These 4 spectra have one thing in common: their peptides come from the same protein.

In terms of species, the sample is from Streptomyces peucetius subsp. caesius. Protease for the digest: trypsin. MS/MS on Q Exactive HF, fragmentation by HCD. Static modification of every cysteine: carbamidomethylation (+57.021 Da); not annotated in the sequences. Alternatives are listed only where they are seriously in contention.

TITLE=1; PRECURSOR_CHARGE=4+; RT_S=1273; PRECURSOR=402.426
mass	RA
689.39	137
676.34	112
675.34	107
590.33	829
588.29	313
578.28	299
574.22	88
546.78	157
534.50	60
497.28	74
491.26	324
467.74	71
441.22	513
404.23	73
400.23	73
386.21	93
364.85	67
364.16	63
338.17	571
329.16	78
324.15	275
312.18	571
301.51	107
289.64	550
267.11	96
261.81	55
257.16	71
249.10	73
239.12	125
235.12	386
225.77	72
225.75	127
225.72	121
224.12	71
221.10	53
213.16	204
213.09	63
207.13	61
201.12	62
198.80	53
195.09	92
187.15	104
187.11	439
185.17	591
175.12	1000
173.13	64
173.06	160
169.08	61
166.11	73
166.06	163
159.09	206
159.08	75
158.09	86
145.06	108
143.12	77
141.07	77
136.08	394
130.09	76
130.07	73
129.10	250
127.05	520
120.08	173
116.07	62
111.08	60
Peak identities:
mz,ion
175.12,y1 +R
312.18,y2 +H
441.22,y3 +E
578.28,y4 +H
289.64,y4²⁺
675.34,y5 +P
338.17,y5²⁺
173.06,b2 +GD
158.09,y1-NH3
329.16,y5-H2O²⁺
145.06,a2
364.16,int. PHE
136.08,Y immonium
159.09,W immonium
Potential peptides:
* GDWHTGYDPHEHR	very high, 99%

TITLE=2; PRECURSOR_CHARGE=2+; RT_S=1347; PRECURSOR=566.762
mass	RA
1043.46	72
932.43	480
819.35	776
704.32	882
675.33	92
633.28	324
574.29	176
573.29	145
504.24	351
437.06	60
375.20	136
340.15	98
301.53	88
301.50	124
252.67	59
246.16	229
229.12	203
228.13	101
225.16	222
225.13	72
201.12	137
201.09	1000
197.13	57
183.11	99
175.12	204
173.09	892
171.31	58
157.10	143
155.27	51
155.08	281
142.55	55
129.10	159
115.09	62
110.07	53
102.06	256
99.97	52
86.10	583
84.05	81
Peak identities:
mz,ion
175.12,y1 +R
246.16,y2 +A
375.20,y3 +E
504.24,y4 +E
633.28,y5 +E
704.32,y6 +A
819.35,y7 +D
932.43,y8 +L
201.09,b2 +AE
1043.46,y9-H2O
173.09,a2
201.12,int. LD-CO
229.12,int. LD
84.05,E-H2O immonium
86.10,L/I immonium
102.06,E immonium
Potential peptides:
* AELDAEEEAR	very high, 99%

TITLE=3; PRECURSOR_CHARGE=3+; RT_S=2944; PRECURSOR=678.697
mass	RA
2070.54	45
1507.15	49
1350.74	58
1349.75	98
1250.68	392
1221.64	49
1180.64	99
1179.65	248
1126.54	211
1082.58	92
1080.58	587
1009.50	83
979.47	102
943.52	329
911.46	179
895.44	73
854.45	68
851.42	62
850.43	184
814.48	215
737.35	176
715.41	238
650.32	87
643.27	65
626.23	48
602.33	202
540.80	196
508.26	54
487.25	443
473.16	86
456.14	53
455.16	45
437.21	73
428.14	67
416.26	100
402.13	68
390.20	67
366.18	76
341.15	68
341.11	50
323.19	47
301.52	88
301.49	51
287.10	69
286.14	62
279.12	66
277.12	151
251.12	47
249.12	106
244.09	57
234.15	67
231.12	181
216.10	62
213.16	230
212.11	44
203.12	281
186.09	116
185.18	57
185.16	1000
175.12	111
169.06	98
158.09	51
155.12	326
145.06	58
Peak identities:
mz,ion
175.12,y1 +R
416.26,y4 +AVA
602.33,y6 +GE
715.41,y7 +L
814.48,y8 +V
943.52,y9 +E
1080.58,y10 +H
540.80,y10²⁺
1179.65,y11 +V
1250.68,y12 +A
1349.75,y13 +V
911.46,y18²⁺
213.16,b2 +LV
158.09,y1-NH3
185.16,a2
286.14,int. DAV
287.10,int. DGN
366.18,int. VHE
402.13,int. DGND
437.21,int. AVHE
Potential peptides:
* LVDGNDAVAVHEVLGEAVAR	very high, 99%
Looks chimeric with: VMFELSYPNEK, charge 2, m/z 678.83; its peaks: b2 231.12, y3 390.20, y4 487.25, y5 650.32, y6 737.35, y7 850.43, y8 979.47, y9 1126.54

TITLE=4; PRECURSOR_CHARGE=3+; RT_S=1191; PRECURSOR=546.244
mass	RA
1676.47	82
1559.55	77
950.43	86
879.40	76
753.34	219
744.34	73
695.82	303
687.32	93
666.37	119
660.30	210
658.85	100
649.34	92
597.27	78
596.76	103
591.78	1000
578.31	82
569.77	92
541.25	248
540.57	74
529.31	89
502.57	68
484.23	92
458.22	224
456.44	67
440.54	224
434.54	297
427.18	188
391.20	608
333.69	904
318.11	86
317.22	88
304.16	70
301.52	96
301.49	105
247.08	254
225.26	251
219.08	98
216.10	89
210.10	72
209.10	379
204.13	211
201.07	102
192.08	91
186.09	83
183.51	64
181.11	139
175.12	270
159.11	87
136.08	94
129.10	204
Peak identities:
mz,ion
175.12,y1 +R
666.37,y5
333.69,y5²⁺
391.20,y6²⁺ +D
484.23,y8²⁺ +AD
541.25,y9²⁺ +N
591.78,y10²⁺ +T
660.30,y11²⁺ +H
440.54,y11³⁺
695.82,y12²⁺ +A
753.34,y13²⁺ +D
502.57,y13³⁺
247.08,b2 +MD
318.11,b3 +A
578.31,y4-NH3
649.34,y5-NH3
879.40,y7-NH3
950.43,y8-NH3
687.32,y12-NH3²⁺
744.34,y13-H2O²⁺
219.08,a2
540.57,parent-NH3³⁺
181.11,int. AH-CO
186.09,int. NA
209.10,int. AH
216.10,int. TN
136.08,Y immonium
Potential peptides:
* MDAHTNADDATRYR	very high, 99%

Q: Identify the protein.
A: Pyruvate dehydrogenase (Acetyl-transferring) E1 component subunit alpha (pdhA, A0ABY6IHU1).

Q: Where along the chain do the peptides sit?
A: GDWHTGYDPHEHR (132-144), LVDGNDAVAVHEVLGEAVAR (240-259), MDAHTNADDATRYR (276-289), AELDAEEEAR (371-380).

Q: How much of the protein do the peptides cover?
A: In residues: 57 of 380, or 15%.